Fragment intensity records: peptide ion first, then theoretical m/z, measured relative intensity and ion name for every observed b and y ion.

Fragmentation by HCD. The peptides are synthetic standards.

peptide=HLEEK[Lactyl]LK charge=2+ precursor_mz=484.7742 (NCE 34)
147.113 539 y1+
251.150 999 b2+
260.197 13 y2+
380.193 254 b3+
460.313 17 y3+
509.235 16 b4+
589.356 378 y4+
709.352 36 b5+
718.398 857 y5+
822.436 135 b6+
831.482 863 y6+

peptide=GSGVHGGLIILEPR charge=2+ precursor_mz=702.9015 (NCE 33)
175.119 332 y1+
202.082 108 b3+
272.172 999 y2+
301.151 56 b4+
401.214 69 y3+
438.210 310 b5+
495.231 79 b6+
502.798 234 b11++
514.298 83 y4+
665.337 128 b8+

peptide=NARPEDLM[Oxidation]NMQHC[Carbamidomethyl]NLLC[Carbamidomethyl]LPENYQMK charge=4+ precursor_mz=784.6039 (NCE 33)
136.075 146 immonium Y
147.113 146 y1+
186.087 49 b2+
278.153 45 y2+
398.701 45 b7++
406.212 42 y3+
455.210 344 y7++
569.275 67 y4+
607.281 67 y14+++
683.311 280 b6+
683.318 280 y5+
727.319 67 b12++
796.395 114 b7+
812.361 120 y6+
841.889 136 y13++
909.413 999 y7+
1022.498 77 y8+
1057.473 79 b9+
1316.572 50 b11+

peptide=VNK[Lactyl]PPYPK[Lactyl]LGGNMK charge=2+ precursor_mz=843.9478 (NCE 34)
147.113 63 y1+
214.119 112 b2+
278.153 27 y2+
414.235 585 b3+
449.218 23 y4+
458.750 74 y8++
506.239 135 y5+
511.287 12 b4+
540.281 21 y9++
588.808 52 y10++
619.323 112 y6+
637.334 559 y11++
737.392 12 y12++
771.404 17 b6+
819.439 26 y7+
916.492 640 y8+
1079.555 119 y9+
1176.608 340 y10+
1273.661 999 y11+

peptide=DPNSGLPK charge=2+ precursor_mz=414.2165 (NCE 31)
147.113 243 y1+
207.639 8 y4++
213.087 143 b2+
244.166 999 y2+
308.177 11 y6++
327.130 61 b3+
356.703 576 y7++
357.250 42 y3+
471.183 75 b5+
501.303 264 y5+
584.267 101 b6+
615.346 450 y6+
681.320 16 b7+
712.399 19 y7+

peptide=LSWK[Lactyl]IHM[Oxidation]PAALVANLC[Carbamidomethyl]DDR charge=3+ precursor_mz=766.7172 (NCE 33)
175.119 999 y1+
201.123 587 b2+
290.146 272 y2+
387.203 172 b3+
612.316 161 b10++
984.497 175 b7+
1223.624 157 b10+

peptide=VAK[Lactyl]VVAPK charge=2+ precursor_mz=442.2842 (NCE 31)
147.113 306 y1+
171.113 26 b2+
244.166 999 y2+
315.203 150 y3+
371.229 243 b3+
392.750 9 y7++
414.271 142 y4+
470.297 76 b4+
513.340 139 y5+
569.366 24 b5+
640.403 16 b6+

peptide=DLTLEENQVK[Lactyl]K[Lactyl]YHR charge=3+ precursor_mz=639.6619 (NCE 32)
175.119 717 y1+
229.118 999 b2+
330.166 485 b3+
338.182 28 y4++
438.240 116 y5++
443.250 18 b4+
475.241 523 y3+
487.775 60 y6++
551.804 70 y7++
608.825 392 y8++
621.814 54 b10++
673.347 386 y9++
675.357 573 y4+
701.335 43 b6+
737.868 858 y10++
794.410 671 y11++
815.378 6 b7+
844.934 563 y12++
875.473 866 y5+
974.542 344 y6+
1102.600 159 y7+
1216.643 116 y8+
1345.686 105 y9+
1474.729 130 y10+
1587.812 18 y11+